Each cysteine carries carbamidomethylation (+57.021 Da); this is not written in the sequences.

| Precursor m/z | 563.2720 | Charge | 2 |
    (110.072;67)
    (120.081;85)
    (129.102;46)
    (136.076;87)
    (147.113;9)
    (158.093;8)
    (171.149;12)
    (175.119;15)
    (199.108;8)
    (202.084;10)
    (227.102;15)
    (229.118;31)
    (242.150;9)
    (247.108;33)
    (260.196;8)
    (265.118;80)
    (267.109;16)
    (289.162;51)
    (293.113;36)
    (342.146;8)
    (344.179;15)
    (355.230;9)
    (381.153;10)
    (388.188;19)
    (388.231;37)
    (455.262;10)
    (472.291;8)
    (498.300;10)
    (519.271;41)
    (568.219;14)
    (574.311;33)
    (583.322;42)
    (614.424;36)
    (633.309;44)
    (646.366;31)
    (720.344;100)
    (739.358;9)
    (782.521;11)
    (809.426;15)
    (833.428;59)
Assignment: EYLSNMVGGR
Posterior probability: 0.99
Other candidates: n/a
Modified residues: none
Calculated mass: 1124.5284 Da
Protein: Bleomycin hydrolase (BLMH, Q13867)
Location: 287-296
Protein's organism: Homo sapiens
Observed mass: 1124.529 Da
Stretches of unproven order: E1-Y2
Matched peaks: {"136.076": "imm. Y", "158.093": "y1-NH3", "175.119": "y1", "202.084": "internal-SN", "265.118": "a2", "289.162": "y3", "293.113": "b2", "388.188": "b3-H2O", "388.231": "y4", "519.271": "y5", "633.309": "y6", "720.344": "y7", "833.428": "y8"}

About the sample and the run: The sample analysed here came from Homo sapiens. Fragmented using HCD.